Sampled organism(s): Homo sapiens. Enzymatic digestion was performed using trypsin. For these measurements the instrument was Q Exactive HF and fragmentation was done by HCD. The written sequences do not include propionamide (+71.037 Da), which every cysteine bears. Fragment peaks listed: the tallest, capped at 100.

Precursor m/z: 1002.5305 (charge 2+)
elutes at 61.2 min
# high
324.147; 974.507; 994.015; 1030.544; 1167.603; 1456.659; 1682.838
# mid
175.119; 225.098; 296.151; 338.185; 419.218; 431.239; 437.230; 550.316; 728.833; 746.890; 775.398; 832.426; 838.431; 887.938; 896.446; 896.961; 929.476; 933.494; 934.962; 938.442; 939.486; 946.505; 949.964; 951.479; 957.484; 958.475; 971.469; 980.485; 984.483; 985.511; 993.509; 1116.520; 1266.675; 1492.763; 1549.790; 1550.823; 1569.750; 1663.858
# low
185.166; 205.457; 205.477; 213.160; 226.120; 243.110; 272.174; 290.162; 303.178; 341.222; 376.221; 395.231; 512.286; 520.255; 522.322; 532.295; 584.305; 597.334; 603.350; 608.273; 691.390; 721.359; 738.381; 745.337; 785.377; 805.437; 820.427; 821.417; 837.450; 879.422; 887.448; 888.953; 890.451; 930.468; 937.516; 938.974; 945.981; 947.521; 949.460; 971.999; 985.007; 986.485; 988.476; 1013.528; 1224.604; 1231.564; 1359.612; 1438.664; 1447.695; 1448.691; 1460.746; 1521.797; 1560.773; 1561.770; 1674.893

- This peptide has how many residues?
  It contains 18 residues.

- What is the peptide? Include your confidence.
    LVQNGPEVHPGANFIQQR 99%

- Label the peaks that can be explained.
  1030.544 -> y9+ | 1167.603 -> y10+ | 994.015 -> parent-NH3++ | 974.507 -> b9+ | 887.938 -> y16-NH3++ | 175.119 -> y1+ | 775.398 -> y14++ | 1492.763 -> y13+ | 832.426 -> y15++ | 1266.675 -> y11+ | 1549.790 -> y14+ | 896.446 -> y16++ | 957.484 -> b9-NH3+ | 933.494 -> y8+ | 746.890 -> y13++ | 431.239 -> y3+ | 887.448 -> y16-H2O++ | 820.427 -> b8-NH3+ | 1013.528 -> y9-NH3+ | 837.450 -> b8+ | 226.120 -> internal PGA | 721.359 -> b7-NH3+ | 738.381 -> b7+ | 341.222 -> b3+ | 805.437 -> y6+ | 512.286 -> b5+ | 243.110 -> internal QN | 185.166 -> a2+ | 303.178 -> y2+ | 213.160 -> b2+ | 945.981 -> y17++ | 691.390 -> y5+ | 1460.746 -> b14+ | 584.305 -> y10++

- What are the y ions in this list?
  y1, y2, y3, y5, y6, y8, y9, y10, y11, y13, y14, y15, y16 and y17.

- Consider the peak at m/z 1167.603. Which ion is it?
  The m/z 1167.603 peak is y10+, meaning the last 10 residues (HPGANFIQQR), charge 1+.

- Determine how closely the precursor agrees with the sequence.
  The error is +6.4 ppm relative to the theoretical m/z of 1002.5241.